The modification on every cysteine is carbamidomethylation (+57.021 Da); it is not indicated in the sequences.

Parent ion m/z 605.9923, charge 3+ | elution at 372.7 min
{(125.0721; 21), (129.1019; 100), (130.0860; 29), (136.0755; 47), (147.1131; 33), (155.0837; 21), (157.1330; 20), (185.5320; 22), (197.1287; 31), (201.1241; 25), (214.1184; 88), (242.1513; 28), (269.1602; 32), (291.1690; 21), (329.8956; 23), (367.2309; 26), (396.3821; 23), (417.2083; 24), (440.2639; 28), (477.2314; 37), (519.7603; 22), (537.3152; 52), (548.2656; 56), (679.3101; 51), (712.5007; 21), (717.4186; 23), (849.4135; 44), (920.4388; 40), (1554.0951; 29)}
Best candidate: GGVVVNLASVAGLMAGEGSK
Conf.: 90%
Modifications: none | Elemental formula: C77H134N22O26S | Theoretical neutral mass: 1814.9560 Da | Share of listed intensity explained: 52% | Backbone bonds with an ion: 8 of 19 | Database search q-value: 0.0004 | Protein: 15-hydroxyprostaglandin dehydrogenase [NAD(+)] (TRIADDRAFT_37607, B3RVY5) | Measured neutral mass: 1814.955 Da | Order not fixed by the main ion series: G1-V3, V4-V10, G12-L13, G16-E17, G18-S19
Interpreted peaks:
  129.1019 y(1)-H2O
  214.1184 b(3)
  548.2656 y(6)
  679.3101 y(7)
  849.4135 y(9)
  920.4388 y(10)
  477.2314 y(5)
  147.1131 y(1)
  130.0860 y(1)-NH3
  242.1513 internal AGL
  291.1690 y(3)

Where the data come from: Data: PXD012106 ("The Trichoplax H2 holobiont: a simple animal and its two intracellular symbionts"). Source species: Trichoplax sp. H2. Recorded for this sample: material: whole animals. Digestion: trypsin. MS2 spectra: HCD, acquired on Q Exactive.